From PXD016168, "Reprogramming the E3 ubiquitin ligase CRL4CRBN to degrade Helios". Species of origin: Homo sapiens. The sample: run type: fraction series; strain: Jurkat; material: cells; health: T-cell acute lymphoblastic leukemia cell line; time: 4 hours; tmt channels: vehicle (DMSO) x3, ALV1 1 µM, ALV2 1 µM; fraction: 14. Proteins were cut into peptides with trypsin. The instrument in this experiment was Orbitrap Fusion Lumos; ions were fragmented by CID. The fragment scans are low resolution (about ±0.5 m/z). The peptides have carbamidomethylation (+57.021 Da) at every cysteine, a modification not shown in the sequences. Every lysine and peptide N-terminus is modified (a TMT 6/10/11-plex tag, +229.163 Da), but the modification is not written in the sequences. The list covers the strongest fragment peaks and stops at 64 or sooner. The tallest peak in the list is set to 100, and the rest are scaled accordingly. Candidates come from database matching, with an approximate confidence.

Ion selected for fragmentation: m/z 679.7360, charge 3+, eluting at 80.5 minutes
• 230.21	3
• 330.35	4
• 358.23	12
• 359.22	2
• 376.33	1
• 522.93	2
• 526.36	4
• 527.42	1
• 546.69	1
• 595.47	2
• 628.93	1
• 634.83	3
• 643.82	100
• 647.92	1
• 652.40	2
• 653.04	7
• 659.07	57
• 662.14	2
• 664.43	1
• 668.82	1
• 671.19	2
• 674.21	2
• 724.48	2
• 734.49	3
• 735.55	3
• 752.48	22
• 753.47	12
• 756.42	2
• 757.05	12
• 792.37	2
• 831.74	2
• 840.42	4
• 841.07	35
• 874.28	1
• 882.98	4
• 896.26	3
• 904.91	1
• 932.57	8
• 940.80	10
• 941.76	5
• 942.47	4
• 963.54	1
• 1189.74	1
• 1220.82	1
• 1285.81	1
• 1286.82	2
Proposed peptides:
  QPAPEPPKPYSLVR, 0.99
Modifications: only the fixed ones; Chemical formula: C89[13C]8H155N21[15N]2O24; Calculated monoisotopic mass: 2036.1824 Da; Share of listed intensity explained: 49%; Backbone bonds with an ion: 4 of 13; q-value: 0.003; Observed mass: 2036.186 Da
Annotated peaks: y9^2 643.82, y13^2 840.42, b1 +Q 358.23, b3 +PA 526.36, b5 +PE 752.48, b8^2 +PPK 652.40, b5-17 735.55, b8-17 1286.82, a1 330.35, a5 724.48, b1 13C 359.22, b3 13C 527.42, b5 13C 753.47